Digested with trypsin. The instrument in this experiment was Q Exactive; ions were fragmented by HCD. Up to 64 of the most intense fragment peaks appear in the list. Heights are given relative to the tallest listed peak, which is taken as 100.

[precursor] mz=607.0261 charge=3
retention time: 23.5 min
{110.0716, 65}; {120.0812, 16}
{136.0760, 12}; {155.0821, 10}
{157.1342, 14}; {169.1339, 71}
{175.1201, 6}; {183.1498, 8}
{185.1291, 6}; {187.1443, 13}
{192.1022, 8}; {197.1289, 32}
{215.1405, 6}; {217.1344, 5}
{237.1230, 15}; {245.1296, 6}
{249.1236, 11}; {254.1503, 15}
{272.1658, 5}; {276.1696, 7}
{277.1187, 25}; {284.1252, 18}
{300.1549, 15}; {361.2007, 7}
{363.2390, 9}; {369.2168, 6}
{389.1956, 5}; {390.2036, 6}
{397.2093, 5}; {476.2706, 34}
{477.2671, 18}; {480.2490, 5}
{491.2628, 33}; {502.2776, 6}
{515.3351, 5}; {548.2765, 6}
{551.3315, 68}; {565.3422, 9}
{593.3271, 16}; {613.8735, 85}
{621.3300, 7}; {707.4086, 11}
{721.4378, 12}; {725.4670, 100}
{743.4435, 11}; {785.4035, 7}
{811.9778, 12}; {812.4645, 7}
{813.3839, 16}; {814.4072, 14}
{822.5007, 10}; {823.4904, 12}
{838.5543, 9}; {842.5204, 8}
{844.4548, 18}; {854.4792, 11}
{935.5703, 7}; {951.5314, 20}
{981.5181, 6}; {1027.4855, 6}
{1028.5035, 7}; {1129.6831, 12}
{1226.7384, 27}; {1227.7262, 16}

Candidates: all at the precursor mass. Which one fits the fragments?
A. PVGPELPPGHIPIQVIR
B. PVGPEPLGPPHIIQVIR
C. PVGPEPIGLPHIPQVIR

A

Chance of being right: 0.99
Fragment assignments:
725.4670  y6
613.8735  y11²⁺
169.1339  a2
110.0716  immonium H
491.2628  b10²⁺
197.1289  b2
1226.7384  y11
844.4548  b9
284.1252  int(GPE)
593.3271  b6
254.1503  b3
1129.6831  y10
811.9778  y15²⁺
155.0821  int(GP)
363.2390  y6²⁺
838.5543  y7
565.3422  y10²⁺
502.2776  int(PPGHI)
981.5181  b10
175.1201  y1
397.2093  int(GPEL)
515.3351  y4
480.2490  b5
389.1956  int(PPGH)